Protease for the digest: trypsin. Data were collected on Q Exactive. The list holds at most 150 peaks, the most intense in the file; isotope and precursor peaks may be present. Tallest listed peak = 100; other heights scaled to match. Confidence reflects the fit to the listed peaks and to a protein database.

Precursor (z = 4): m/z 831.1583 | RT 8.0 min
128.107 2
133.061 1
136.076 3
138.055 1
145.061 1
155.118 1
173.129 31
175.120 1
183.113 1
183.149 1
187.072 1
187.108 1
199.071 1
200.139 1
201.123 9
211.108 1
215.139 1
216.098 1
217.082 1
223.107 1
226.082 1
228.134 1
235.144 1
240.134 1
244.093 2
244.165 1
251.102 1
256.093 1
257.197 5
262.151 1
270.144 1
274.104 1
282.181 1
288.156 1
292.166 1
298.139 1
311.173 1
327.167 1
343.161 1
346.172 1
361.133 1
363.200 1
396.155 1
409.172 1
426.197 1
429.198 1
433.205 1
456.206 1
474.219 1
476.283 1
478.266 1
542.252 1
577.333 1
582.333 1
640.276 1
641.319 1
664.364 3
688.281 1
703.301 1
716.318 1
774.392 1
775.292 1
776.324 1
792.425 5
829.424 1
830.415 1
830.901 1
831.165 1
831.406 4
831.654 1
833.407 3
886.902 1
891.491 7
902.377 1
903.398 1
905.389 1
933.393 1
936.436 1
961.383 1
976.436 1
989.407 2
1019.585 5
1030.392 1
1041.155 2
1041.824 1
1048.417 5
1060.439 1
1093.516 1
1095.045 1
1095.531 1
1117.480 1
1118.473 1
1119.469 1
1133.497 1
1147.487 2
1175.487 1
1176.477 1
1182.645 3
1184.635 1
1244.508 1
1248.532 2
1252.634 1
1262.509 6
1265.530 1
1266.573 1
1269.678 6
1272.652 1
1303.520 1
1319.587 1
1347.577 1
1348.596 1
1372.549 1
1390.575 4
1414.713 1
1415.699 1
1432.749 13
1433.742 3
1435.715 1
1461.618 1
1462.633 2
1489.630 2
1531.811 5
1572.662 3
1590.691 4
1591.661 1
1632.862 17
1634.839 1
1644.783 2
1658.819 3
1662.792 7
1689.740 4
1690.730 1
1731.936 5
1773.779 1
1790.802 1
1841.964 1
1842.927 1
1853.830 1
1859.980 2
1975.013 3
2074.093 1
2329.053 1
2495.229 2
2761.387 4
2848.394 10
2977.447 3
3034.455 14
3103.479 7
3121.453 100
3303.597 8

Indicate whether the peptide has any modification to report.
No modifications to list.

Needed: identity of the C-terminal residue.
Arginine (R)

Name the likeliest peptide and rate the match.
SISGESGERTEDVDQVTVYSYKVQSTITSR
Confidence: secure, 99%
Runners-up: none close

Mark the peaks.
3121.45 -> y(28), 173.13 -> a(2), 1632.86 -> y(14), 3034.46 -> y(27), 1432.75 -> y(12), 2848.39 -> y(25), 201.12 -> b(2), 3103.48 -> y(28)-H2O, 891.49 -> y(8), 1269.68 -> y(11), 792.43 -> y(7), 1531.81 -> y(13), 1019.59 -> y(9), 1731.94 -> y(15), 1590.69 -> b(15), 1689.74 -> b(16), 2761.39 -> y(24), 136.08 -> imm. Y, 1182.65 -> y(10), 1975.01 -> y(17), 664.36 -> y(6), 2977.45 -> y(26), 1572.66 -> b(15)-H2O, 1433.74 -> y(12) M+1, 1462.63 -> b(14), 1859.98 -> y(16), 1248.53 -> b(12), 244.09 -> internal DQ, 1041.16 -> y(28) 3+, 288.16 -> b(3), 175.12 -> y(1), 274.10 -> internal SGE, 292.17 -> internal YK, 1773.78 -> b(17)-NH3, 363.20 -> y(3), 1790.80 -> b(17), 577.33 -> y(5), 2074.09 -> y(18), 145.06 -> internal SG, 1133.50 -> b(11), 183.11 -> b(2)-H2O, 223.11 -> internal YS-CO, 476.28 -> y(4), 251.10 -> internal YS, 187.07 -> internal GE, 343.16 -> internal VDQ, 1841.96 -> y(16)-H2O, 228.13 -> internal QV, 262.15 -> y(2), 936.44 -> b(18)-H2O 2+, 886.90 -> b(17)-H2O 2+, 456.21 -> b(5)-H2O, 200.14 -> internal QV-CO, 199.07 -> internal ES-H2O, 474.22 -> b(5), 270.14 -> b(3)-H2O, 346.17 -> y(3)-NH3, 361.13 -> internal SGES, 216.10 -> internal QS, 217.08 -> internal ES, 327.17 -> b(4)-H2O, 215.14 -> internal TI, 256.09 -> internal SGE-H2O, 1690.73 -> b(16) M+1, 1095.05 -> y(19) 2+, 478.27 -> internal SYKV, 1415.70 -> y(12)-NH3

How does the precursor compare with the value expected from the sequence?
Calc. m/z 831.1575, error +1.0 ppm.